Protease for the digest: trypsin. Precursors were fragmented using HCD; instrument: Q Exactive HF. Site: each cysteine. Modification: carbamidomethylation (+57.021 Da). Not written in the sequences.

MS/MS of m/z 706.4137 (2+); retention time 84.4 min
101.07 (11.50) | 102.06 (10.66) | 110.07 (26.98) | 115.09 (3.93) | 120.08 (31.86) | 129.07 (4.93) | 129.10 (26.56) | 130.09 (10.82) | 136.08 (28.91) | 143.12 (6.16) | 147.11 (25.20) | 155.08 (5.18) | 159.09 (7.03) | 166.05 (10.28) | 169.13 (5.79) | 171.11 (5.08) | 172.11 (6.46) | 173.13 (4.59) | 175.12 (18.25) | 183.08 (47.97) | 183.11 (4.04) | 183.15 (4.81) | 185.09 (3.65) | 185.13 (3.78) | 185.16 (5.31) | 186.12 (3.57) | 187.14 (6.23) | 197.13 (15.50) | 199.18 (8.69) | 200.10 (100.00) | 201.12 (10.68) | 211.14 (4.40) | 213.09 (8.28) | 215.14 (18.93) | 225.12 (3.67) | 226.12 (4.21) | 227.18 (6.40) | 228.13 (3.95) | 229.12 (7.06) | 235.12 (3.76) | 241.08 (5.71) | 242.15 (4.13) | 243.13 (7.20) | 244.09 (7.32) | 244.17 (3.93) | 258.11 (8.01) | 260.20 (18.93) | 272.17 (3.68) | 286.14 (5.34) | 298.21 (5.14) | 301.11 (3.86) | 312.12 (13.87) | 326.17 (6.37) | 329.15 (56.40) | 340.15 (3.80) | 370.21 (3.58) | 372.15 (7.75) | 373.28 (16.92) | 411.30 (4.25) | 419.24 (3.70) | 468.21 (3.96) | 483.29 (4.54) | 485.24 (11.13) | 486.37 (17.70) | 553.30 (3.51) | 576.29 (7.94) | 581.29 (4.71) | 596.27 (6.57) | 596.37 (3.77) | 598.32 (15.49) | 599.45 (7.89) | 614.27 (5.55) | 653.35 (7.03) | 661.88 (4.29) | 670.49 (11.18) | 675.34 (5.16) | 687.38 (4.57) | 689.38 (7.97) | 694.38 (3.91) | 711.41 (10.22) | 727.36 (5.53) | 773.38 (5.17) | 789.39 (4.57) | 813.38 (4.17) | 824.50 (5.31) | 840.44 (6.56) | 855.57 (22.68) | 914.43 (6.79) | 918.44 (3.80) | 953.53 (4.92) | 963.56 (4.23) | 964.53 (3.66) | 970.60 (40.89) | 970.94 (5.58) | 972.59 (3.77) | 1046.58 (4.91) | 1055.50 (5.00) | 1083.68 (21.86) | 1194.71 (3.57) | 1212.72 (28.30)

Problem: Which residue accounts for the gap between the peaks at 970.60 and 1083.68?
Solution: Gap: 113.08 | Match: leucine or isoleucine (L/I) | Residue mass: 113.08

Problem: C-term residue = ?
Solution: Lysine (K).

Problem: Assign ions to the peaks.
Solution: {"y(1)": 147.11, "y(2)": 260.20, "y(3)": 373.28, "y(4)": 486.37, "y(5)": 599.45, "y(6)": 670.49, "y(8)": 855.57, "y(9)": 970.60, "y(10)": 1083.68, "y(11)": 1212.72, "b(2)": 200.10, "b(3)": 329.15, "b(6)": 614.27, "y(1)-18": 129.10, "y(1)-17": 130.09, "y(11)-18": 1194.71, "y(12)-18^2": 661.88, "b(2)-17": 183.08, "b(3)-17": 312.12, "b(6)-18": 596.27, "a(2)": 172.11, "internal AL": 185.13, "internal LL-28": 199.18, "internal ID-28": 201.12, "internal EI-28": 215.14, "internal EI-18": 225.12, "internal LL": 227.18, "internal ID": 229.12, "internal EI": 243.13, "internal QE": 258.11, "internal IDG": 286.14, "internal ALL": 298.21, "internal DGQ": 301.11, "internal GQAL": 370.21, "internal DGQA": 372.15, "internal ALLL": 411.30, "Q immonium": 101.07, "E immonium": 102.06}

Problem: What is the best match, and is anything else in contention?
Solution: AQEIDGQALLLLK
Certainty: 99%

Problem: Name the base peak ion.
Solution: Identity of m/z 200.10: b(2) - the first 2 residues (AQ), charge 1+.